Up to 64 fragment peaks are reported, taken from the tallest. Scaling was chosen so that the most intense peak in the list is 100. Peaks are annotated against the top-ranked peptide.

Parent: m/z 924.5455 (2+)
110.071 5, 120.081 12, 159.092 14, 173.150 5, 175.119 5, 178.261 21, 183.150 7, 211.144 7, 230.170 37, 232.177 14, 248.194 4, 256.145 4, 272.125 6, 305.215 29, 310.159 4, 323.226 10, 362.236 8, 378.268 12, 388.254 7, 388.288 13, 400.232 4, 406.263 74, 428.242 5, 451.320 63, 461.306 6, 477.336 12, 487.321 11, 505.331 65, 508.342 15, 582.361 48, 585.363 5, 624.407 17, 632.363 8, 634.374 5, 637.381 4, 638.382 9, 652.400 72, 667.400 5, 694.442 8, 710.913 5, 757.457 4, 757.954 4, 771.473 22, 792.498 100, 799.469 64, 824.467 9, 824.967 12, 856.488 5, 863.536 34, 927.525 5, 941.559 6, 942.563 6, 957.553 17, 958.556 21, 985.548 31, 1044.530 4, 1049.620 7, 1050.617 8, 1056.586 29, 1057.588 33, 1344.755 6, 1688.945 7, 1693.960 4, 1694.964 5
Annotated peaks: 120.08 is imm. F; 159.09 is imm. W; 183.15 is int PI-CO; 211.14 is int PI; 305.22 is intact tag; 378.27 is a1; 406.26 is b1; 451.32 is y1; 477.34 is a2; 487.32 is b2-H2O; 505.33 is b2; 582.36 is y2; 624.41 is a3; 652.40 is b3; 771.47 is a4; 792.50 is y4; 799.47 is b4; 863.54 is y5; 957.55 is a5; 958.56 is a5 iso1; 985.55 is b5; 1049.62 is y6; 1050.62 is y6 iso1; 1056.59 is b6; 1057.59 is b6 iso1
Possible identities:
  (tmtpro)-TVFFWAPIMK(tmtpro): 99%
PTMs: a TMTpro tag on the N-terminus and a TMTpro tag on K10
Theoretical neutral mass: 1847.0665 Da
Precursor mass error: +5.4 ppm
Backbone bonds with an ion: 8 of 9
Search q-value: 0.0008
Protein: Mitochondrial pyruvate carrier 2 (Mpc2, Q9D023)
Species: Mus musculus

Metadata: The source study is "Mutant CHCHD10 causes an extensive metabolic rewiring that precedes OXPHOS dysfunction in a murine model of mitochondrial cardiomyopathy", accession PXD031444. This sample is of Mus musculus origin. Conditions of this sample: material: heart. For digestion, trypsin was used. Run on Orbitrap Fusion Lumos, fragmented with HCD.